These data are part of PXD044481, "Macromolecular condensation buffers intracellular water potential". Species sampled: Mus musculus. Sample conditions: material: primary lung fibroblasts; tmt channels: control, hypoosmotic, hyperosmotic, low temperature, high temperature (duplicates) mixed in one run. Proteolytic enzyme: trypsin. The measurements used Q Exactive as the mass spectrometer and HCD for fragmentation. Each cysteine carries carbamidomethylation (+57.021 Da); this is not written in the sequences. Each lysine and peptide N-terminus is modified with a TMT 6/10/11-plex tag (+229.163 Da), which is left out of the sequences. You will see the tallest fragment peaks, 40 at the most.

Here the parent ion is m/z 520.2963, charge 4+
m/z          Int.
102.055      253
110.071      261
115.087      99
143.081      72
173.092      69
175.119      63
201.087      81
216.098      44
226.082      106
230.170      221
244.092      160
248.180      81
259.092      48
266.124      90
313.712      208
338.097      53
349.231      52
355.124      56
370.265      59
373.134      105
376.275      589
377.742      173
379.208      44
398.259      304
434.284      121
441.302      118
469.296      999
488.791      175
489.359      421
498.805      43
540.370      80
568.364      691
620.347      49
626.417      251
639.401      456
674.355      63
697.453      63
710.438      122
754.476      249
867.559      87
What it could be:
1. PAAVAAENEEIGAHIK (high)
Modified residues: only the fixed ones
Chemical formula: C86[13C]8H154N22[15N]2O28
Error: -0.6 ppm
Bonds covered: 13 of 15
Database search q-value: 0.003
From protein: Talin-1 (Tln1, P26039)
Residues: 1902-1917
Observed mass: 2077.156 Da
Residues whose order the peaks leave open: P1-A2, N8-E9
What each peak is: [(102.055, "Imm-E"), (110.071, "Imm-H"), (115.087, "int AA-CO"), (143.081, "int AA"), (173.092, "int AE-CO"), (201.087, "int AE"), (216.098, "int EN-CO"), (226.082, "int EN-H2O"), (230.170, "cleaved tag"), (244.092, "int EN"), (259.092, "int EE"), (266.124, "int GAH"), (313.712, "y3(2+)"), (349.231, "y4(2+)"), (355.124, "int ENE-H2O"), (370.265, "a2"), (373.134, "int ENE"), (376.275, "y1"), (377.742, "y5(2+)"), (379.208, "int IGAH"), (398.259, "b2"), (434.284, "y6(2+)"), (441.302, "a3"), (469.296, "b3"), (489.359, "y2"), (498.805, "y7(2+)"), (540.370, "a4"), (568.364, "b4"), (620.347, "y9(2+)"), (626.417, "y3"), (639.401, "b5"), (697.453, "y4"), (710.438, "b6"), (754.476, "y5"), (867.559, "y6")]